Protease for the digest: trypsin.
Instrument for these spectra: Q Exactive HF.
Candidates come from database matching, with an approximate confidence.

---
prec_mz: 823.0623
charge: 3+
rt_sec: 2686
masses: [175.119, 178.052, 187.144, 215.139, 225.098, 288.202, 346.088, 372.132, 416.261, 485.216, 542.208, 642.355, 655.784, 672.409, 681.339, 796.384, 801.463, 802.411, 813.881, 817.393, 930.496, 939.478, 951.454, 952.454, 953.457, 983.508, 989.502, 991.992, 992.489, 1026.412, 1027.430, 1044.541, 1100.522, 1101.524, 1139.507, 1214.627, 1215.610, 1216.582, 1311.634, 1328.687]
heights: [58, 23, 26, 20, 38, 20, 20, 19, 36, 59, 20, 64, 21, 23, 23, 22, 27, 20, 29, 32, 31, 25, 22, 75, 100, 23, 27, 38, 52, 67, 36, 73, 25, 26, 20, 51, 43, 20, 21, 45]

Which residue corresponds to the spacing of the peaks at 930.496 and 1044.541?
Between the peaks lies a gap of 114.045, matching asparagine (N), for which the residue mass is 114.043.

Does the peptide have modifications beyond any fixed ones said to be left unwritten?
Yes, this peptide has oxidation on M3.

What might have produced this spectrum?
HSM(ox)LPVDDDINGLNEEQKQLR (99%)

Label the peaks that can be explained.
175.119 (y1+) | 225.098 (b2+) | 288.202 (y2+) | 346.088 (int. DDD) | 372.132 (b3+) | 416.261 (y3+) | 485.216 (b4+) | 542.208 (int. PVDDD) | 655.784 (b12++) | 672.409 (y5+) | 681.339 (b6+) | 801.463 (y6+) | 817.393 (parent-NH3+++) | 930.496 (y7+) | 991.992 (y17++) | 992.489 (y17++ M+1) | 1026.412 (b9+) | 1044.541 (y8+) | 1139.507 (b10+) | 1328.687 (y11+)

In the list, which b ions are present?
b2, b3, b4, b6, b9, b10 and b12.

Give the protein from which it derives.
Isovaleryl-CoA dehydrogenase, mitochondrial (Ivd, P12007), residues 31 to 51.

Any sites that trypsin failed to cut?
n = 1; after K18.

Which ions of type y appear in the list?
y1, y2, y3, y5, y6, y7, y8, y11 and y17.